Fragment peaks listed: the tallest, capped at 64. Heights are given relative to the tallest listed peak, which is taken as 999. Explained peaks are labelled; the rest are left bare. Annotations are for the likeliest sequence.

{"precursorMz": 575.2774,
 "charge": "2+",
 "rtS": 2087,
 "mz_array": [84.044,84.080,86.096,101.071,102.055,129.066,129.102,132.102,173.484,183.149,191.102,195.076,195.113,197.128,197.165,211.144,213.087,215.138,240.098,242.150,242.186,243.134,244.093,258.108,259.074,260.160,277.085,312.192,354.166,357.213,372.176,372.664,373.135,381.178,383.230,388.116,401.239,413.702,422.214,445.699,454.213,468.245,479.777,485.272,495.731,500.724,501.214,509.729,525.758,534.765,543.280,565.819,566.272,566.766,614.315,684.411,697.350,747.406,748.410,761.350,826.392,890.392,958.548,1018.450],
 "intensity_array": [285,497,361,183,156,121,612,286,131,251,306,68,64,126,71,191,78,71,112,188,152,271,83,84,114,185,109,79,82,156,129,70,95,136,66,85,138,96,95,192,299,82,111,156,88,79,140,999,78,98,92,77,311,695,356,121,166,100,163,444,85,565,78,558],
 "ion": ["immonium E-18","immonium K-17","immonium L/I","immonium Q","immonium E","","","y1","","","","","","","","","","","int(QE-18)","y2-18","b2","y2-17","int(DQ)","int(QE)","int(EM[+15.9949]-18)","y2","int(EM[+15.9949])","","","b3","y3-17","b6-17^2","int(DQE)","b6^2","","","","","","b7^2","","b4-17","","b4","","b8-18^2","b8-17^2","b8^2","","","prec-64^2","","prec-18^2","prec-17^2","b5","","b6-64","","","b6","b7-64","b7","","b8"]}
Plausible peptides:
1. KLDQEM[+15.9949]EQL, probability 99%
Elemental formula: C47H80N12O19S
Matched intensity: 68%
Cleavages seen: 7 of 8
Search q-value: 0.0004
Source protein: DNA repair protein RAD50 (RAD50, Q92878)
Position in protein: 520-528
Protein's organism: Homo sapiens
Order not fixed by the main ion series: K1-L2

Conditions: The sample originates from Homo sapiens. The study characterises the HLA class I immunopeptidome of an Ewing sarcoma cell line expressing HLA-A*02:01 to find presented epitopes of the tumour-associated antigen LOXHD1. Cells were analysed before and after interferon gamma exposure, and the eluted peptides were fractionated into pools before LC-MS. Sample details: run type: fraction series; strain: SK-N-MC expressing HLA-A*02:01; material: cells; health: Ewing sarcoma; treatment: interferon gamma; dose: 100 IU/mL; time: 24 h; extract: HLA class I peptides (bb7.2 immunoprecipitation); fraction: 7. Protease: none. Precursors were fragmented using HCD; instrument: Orbitrap Fusion.